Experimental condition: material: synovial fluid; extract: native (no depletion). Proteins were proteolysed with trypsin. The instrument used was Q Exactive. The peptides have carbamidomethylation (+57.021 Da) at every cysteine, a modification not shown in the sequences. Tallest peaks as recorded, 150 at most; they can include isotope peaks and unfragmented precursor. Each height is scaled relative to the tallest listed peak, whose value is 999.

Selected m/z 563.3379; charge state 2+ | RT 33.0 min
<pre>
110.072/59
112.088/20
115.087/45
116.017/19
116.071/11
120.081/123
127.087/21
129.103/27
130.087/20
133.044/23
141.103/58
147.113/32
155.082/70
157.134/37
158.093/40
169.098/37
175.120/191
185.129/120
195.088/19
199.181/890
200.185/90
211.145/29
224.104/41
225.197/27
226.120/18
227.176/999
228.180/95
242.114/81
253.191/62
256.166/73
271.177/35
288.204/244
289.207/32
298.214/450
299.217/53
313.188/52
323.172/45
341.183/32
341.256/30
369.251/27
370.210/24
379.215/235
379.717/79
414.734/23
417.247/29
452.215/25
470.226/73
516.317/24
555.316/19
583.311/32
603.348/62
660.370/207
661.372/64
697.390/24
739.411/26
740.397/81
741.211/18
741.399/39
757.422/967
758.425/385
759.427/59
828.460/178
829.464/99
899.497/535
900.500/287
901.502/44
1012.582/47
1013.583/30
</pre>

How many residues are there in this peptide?
Number of residues: 11.

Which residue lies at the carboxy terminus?
Residue: arginine (R).

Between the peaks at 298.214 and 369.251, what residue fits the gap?
The difference is 71.037, which corresponds to alanine (A), residue mass 71.037.

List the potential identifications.
LLAAPGSVELR (0.99)

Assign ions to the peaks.
112.088 immonium R-NH3, 127.087 internal-PG-CO, 141.103 internal-AP-CO, 155.082 internal-PG, 157.134 internal-LA-CO, 158.093 y1-NH3, 169.098 internal-AP, 175.120 y1, 185.129 internal-LA, 199.181 a2, 200.185 a2 M+1, 224.104 internal-PGS-H2O, 226.120 internal-APG, 227.176 b2, 228.180 b2 M+1, 242.114 internal-PGS, 256.166 internal-LAA, 271.177 y2-NH3, 288.204 y2, 289.207 y2 M+1, 298.214 b3, 299.217 b3 M+1, 341.183 internal-PGSV, 341.256 a4, 369.251 b4, 370.210 y7-H2O²⁺, 379.215 y7²⁺, 379.717 y7²⁺ M+1, 414.734 y8²⁺, 417.247 y3, 470.226 internal-PGSVE, 516.317 y4, 583.311 internal-PGSVEL, 603.348 y5, 660.370 y6, 661.372 y6 M+1, 739.411 y7-H2O, 740.397 y7-NH3, 741.399 y7-NH3 M+1, 757.422 y7, 758.425 y7 M+1, 759.427 y7 M+2, 828.460 y8, 829.464 y8 M+1, 899.497 y9, 900.500 y9 M+1, 901.502 y9 M+2, 1012.582 y10, 1013.583 y10 M+1

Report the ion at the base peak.
The identity of the m/z 227.176 peak is b2: the first 2 residues (LL), charge 1+.

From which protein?
Alpha-2-macroglobulin (A2M, F6RI47), residues 705 to 715.

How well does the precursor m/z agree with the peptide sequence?
The m/z should be 563.3350 in theory, so the error is +5.2 ppm.